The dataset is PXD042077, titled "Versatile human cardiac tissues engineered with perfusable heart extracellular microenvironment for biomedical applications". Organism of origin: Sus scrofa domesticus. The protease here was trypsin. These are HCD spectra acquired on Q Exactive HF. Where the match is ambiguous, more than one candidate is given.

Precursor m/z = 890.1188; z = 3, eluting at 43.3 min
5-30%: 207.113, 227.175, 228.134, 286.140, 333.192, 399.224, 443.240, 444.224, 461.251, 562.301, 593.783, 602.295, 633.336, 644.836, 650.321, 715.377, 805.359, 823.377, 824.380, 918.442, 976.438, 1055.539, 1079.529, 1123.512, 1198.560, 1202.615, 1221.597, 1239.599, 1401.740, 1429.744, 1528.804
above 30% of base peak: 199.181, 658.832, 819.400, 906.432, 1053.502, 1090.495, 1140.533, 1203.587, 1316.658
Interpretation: ILGDLGSRDQFNLVSFSGEATQWK
How sure: 99%
Modifications: none | Formula: C119H182N32O38 | Theoretical neutral mass: 2667.3293 Da | Precursor mass error: +2.0 ppm | Cleavages seen: 14 of 23 | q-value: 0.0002 | Neutral mass: 2667.335 Da | Residues the ladder does not order: G3-D4, L5-Q10, G18-E19, W23-K24
What each peak is:
a2 199.18
b2 227.18
int(NL) 228.13
int(LGD) 286.14
y2 333.19
b4 399.22
y3-H2O 443.24
y3-NH3 444.22
y3 461.25
y4 562.30
y5 633.34
b12-NH3(2+) 650.32
b12(2+) 658.83
b13(2+) 715.38
y7 819.40
y8 906.43
y9 1053.50
b10 1055.54
y10-NH3 1123.51
y10 1140.53
b11 1202.62
y22(2+) 1221.60
y11 1239.60
b12 1316.66
a13 1401.74
b13 1429.74
b14 1528.80